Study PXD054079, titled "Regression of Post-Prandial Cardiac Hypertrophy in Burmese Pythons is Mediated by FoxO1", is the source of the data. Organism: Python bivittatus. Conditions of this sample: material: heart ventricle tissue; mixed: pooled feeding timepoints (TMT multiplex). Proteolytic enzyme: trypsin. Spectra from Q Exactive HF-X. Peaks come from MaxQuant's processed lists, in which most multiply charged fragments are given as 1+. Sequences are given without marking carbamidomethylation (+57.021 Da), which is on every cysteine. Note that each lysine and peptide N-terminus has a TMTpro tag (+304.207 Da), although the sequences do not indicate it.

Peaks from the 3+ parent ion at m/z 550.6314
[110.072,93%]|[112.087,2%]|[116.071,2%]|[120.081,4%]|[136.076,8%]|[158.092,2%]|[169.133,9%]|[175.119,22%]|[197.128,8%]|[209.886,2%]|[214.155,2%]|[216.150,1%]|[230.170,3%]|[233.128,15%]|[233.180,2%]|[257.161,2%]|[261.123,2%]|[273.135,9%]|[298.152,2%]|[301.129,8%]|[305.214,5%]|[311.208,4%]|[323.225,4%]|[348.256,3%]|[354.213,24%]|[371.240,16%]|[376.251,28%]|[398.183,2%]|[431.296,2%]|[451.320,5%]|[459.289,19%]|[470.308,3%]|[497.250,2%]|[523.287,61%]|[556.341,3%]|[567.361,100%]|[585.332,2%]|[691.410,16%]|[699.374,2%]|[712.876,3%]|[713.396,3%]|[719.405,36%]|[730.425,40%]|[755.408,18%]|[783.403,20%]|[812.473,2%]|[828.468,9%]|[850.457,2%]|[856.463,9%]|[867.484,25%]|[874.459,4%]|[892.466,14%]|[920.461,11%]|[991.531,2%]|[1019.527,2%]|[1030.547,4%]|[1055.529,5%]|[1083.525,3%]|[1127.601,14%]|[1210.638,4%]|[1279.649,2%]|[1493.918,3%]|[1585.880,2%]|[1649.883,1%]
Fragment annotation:
  175.119 y1
  371.240 y3
  470.308 y4
  567.361 y5
  730.425 y6
  867.484 y7
  1030.547 y8
  1127.601 y9
  376.251 b1
  523.287 b2
  783.403 b4
  920.461 b5
  1083.525 b6
  1279.649 b8
  158.092 y1-NH3
  257.161 y2-NH3
  354.213 y3-NH3
  713.396 y6-NH3
  850.457 y7-NH3
  1210.638 y10-CH4SO
  459.289 b2-CH4SO
  556.341 b3-CH4SO
  719.405 b4-CH4SO
  856.463 b5-CH4SO
  1019.527 b6-CH4SO
  348.256 a1
  755.408 a4
  892.466 a5
  1055.529 a6
  1649.883 p
  169.133 int(PV-CO)
  197.128 int(PV)
  233.128 int(PY-CO)
  261.123 int(PY)
  273.135 int(YH-CO)
  301.129 int(YH)
  398.183 int(PYH)
  497.250 int(HYPV)
  110.072 imm H
  112.087 imm R-NH3
  136.076 imm Y
  305.214 whole tag
Best candidate: AM[Oxidation]PYHYPVPVR (99%)
PTMs: oxidation on M2
Molecular formula: C71[13C]7H117N17[15N]2O18S
Monoisotopic mass: 1648.8720 Da
Precursor mass error: +0.2 ppm
Cleavages seen: 9 of 10
Neutral mass: 1648.872 Da